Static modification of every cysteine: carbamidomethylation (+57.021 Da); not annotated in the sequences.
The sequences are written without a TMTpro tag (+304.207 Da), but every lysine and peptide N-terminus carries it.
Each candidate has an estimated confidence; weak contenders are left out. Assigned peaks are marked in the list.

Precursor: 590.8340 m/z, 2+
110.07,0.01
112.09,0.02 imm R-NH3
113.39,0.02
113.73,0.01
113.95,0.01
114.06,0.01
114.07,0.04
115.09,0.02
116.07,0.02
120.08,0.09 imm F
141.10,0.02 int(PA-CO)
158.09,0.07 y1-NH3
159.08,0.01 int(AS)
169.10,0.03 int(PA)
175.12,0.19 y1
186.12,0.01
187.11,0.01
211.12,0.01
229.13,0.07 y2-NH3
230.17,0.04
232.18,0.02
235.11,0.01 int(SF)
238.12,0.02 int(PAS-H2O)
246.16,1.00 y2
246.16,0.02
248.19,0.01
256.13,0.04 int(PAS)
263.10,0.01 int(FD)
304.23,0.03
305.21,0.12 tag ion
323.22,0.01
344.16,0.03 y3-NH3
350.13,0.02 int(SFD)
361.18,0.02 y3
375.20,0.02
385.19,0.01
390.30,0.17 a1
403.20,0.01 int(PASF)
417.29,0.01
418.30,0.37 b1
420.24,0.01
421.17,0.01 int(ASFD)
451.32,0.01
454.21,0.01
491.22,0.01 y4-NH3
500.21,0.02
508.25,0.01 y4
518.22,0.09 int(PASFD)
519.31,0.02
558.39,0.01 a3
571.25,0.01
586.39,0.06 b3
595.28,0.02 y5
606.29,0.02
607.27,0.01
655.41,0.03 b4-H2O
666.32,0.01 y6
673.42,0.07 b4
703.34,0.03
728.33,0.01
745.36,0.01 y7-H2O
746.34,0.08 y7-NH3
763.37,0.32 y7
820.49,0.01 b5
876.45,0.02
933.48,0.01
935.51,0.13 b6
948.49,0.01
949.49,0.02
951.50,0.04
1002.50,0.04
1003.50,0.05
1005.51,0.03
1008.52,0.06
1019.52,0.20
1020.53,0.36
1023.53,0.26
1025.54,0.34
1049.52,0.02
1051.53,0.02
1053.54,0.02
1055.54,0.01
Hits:
1. LPASFDAR: 99%
Monoisotopic mass: 1179.6573 Da
Error: -3.2 ppm
Backbone bonds with an ion: 7 of 7
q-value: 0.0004
Protein match: Cathepsin B (CTSB, P07858)
Protein's organism: Homo sapiens
Neutral mass: 1179.653 Da
Order taken from the database: none

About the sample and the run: Organism of origin: Homo sapiens. Digestion: trypsin. Tandem mass spectra were obtained on Orbitrap Exploris 480 by means of HCD fragmentation.